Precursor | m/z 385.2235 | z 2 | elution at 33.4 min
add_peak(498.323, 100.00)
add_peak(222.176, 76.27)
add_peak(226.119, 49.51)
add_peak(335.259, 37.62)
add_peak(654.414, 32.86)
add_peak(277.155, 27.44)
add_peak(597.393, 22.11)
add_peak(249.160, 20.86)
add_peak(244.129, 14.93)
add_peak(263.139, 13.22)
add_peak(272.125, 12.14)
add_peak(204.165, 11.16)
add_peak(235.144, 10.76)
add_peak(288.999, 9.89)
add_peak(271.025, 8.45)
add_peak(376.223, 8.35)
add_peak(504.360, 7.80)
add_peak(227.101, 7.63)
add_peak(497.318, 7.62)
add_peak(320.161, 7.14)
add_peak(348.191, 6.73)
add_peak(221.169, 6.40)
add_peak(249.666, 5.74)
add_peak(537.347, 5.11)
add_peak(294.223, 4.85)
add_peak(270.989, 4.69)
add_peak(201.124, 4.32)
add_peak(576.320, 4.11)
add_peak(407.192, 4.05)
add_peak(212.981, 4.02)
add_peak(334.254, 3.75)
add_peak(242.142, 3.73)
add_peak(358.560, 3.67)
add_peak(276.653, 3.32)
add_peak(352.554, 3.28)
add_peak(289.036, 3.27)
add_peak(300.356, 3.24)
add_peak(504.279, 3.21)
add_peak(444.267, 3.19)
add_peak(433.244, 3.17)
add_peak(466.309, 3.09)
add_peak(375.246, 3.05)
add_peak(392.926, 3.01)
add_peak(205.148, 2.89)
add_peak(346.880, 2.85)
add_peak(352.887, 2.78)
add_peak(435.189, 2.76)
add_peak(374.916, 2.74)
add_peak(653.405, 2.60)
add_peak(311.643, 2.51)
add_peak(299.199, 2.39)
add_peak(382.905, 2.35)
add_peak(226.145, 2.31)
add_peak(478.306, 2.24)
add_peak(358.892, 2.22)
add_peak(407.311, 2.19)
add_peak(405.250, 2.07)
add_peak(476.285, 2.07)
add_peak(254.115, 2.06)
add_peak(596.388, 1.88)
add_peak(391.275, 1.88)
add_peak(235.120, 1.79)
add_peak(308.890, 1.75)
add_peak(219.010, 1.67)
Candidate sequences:
  AAEYIAK[Label:2H(4)] - 0.70
Observed mass: 768.432 Da
Fragment matches:
| m/z | ion |
|---|---|
| 498.323 | y4 |
| 222.176 | y2 |
| 335.259 | y3 |
| 277.155 | YI internal |
| 249.160 | YI-CO internal |
| 244.129 | a3 |
| 272.125 | b3 |
| 204.165 | y2-H2O |
| 376.223 | parent-H2O++ |
| 348.191 | YIA internal |
| 249.666 | y4++ |
| 407.192 | a4 |
| 205.148 | y2-NH3 |
| 435.189 | b4 |
| 254.115 | b3-H2O |

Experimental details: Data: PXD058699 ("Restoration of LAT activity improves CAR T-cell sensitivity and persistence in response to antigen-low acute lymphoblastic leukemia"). Organism of origin: Homo sapiens. Experimental condition: strain: Jurkat (CD22BBz CAR clone) co-incubated with NALM6; material: cells; time: 15 min co-incubation; extract: phosphopeptides (TiO2 and Fe-NTA enrichment); fraction: high pH fraction 6. Digestion of the proteins employed trypsin. Mass spectrometer Q Exactive HF-X, fragmentation HCD.